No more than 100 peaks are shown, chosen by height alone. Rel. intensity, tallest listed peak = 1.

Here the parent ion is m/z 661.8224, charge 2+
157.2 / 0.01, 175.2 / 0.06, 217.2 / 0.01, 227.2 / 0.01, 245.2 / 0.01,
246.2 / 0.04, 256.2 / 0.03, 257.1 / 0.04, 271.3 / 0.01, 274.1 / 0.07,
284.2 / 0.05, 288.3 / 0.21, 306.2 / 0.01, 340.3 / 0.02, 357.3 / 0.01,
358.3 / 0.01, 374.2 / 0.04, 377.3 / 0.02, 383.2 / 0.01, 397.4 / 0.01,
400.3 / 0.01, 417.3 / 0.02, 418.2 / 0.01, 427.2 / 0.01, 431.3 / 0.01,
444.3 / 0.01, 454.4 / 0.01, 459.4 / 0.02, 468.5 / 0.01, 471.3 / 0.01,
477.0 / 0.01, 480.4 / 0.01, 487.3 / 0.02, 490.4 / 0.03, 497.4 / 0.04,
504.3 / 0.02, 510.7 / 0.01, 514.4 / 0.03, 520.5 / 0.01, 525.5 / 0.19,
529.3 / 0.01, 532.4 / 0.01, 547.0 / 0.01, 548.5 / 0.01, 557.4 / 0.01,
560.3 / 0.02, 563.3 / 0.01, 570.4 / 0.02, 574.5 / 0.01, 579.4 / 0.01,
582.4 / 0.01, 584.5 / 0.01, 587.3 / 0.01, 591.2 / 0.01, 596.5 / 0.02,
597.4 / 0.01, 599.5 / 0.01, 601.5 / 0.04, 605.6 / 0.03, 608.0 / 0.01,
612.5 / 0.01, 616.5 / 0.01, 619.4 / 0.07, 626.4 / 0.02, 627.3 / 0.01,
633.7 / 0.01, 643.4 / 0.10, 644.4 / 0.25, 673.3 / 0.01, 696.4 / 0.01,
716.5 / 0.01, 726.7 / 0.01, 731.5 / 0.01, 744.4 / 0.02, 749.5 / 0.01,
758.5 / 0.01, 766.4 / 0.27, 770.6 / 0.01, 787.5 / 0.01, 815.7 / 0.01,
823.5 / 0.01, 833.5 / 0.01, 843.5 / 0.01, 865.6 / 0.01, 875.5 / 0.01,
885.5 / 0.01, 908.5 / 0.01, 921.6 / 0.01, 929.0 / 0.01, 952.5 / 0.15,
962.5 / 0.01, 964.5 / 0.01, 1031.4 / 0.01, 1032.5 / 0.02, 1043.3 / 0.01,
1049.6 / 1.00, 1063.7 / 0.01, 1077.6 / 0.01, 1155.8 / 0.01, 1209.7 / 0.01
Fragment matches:
- y1, 175.2
- y4, 490.4
- y5, 619.4
- y6, 766.4
- y7, 952.5
- y8, 1049.6
- y8^2, 525.5
- y9^2, 605.6
- b2, 274.1
- y2-H2O, 288.3
- y5-H2O, 601.5
- y8-NH3, 1032.5
- y9-H2O^2, 596.5
- b2-H2O, 256.2
- b2-NH3, 257.1
- a2, 246.2
Match: LC[Carbamidomethyl]PWFEIAMR (confidence 99%)
Modifications: carbamidomethylation on C2 | Monoisotopic mass: 1321.6311 Da | Explained intensity: 64% | Bond coverage: 7 of 9 | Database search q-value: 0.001 | Order not shown by the fragments: I7-M9

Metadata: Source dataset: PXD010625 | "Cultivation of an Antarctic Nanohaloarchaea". Recorded for this sample: run type: fraction series; organism: Candidatus Nanohaloarchaeum antarcticus with Halorubrum lacusprofundi (enrichment co-culture); material: cells (whole cell protein extract); extract: SDS-PAGE gel slice, in-gel trypsin digest; fraction: gel slice below 52 kDa. Proteins were digested with trypsin. Instrument: Orbitrap Fusion Lumos. Fragment masses are of low resolution, good to about 0.5 m/z.